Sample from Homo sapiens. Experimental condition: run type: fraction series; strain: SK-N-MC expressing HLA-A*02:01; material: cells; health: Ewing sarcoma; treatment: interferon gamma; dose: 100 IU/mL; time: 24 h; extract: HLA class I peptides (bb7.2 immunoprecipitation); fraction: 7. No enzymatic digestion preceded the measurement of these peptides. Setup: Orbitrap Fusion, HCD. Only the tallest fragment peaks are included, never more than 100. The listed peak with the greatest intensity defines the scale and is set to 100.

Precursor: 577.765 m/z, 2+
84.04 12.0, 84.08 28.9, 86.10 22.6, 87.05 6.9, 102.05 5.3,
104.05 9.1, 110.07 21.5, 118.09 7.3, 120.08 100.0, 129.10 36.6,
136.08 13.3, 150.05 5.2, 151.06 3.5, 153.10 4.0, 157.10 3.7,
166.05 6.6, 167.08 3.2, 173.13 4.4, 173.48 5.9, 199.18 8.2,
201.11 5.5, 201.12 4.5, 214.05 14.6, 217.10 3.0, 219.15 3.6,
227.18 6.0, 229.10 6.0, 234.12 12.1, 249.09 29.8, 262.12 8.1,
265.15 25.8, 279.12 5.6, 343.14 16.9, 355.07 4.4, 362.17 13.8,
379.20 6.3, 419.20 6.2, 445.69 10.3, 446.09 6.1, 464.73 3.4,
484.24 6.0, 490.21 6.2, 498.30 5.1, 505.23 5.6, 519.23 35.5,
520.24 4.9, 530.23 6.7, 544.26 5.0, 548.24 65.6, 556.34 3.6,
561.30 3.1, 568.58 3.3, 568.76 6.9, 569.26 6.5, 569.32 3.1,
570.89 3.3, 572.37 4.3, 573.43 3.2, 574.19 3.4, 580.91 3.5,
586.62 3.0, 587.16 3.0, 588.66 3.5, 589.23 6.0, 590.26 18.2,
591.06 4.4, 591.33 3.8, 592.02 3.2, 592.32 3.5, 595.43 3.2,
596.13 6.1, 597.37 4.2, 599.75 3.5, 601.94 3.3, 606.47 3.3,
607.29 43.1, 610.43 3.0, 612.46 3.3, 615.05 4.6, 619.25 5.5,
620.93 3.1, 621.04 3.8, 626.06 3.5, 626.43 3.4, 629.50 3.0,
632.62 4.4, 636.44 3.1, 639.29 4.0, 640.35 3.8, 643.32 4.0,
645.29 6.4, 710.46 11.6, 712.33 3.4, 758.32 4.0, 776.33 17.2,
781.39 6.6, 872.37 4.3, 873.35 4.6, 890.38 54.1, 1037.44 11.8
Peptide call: TM[Oxidation]IGEPMNFV
Confidence: 0.99
Other candidates: nothing close
Calculated mass: 1153.5148 Da | Explained intensity: 57% | Backbone bonds with an ion: 8 of 9 | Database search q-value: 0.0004 | Protein: CDC42 small effector protein 1 (CDC42SE1, Q9NRR8) | Location: 28-37 | Species: Homo sapiens | Measured neutral mass: 1153.515 Da | Order not shown by the fragments: T1-M2
Annotation:
imm(F): 120.08
b_5: 548.24
b_8: 890.38
y_5: 607.29
b_2: 249.09
y_2: 265.15
imm(L/I): 86.10
y_5-NH3: 590.26
b_7: 776.33
PMN internal: 343.14
b_3: 362.17
NF-CO internal: 234.12
imm(E-H2O): 84.04
b_9: 1037.44
imm(M): 104.05
NF internal: 262.12
y_1: 118.09
imm(N): 87.05
precursor-H2O^2: 568.76
b_5-H2O: 530.23
precursor-NH3^2: 569.26
b_6: 645.29
y_3: 379.20
PMNF internal: 490.21
b_4: 419.20
PM internal: 229.10
b_5-CH4SO: 484.24
PM-CO internal: 201.11
imm(E): 102.05
a_5: 520.24
b_8-NH3: 873.35
b_8-H2O: 872.37
b_7-H2O: 758.32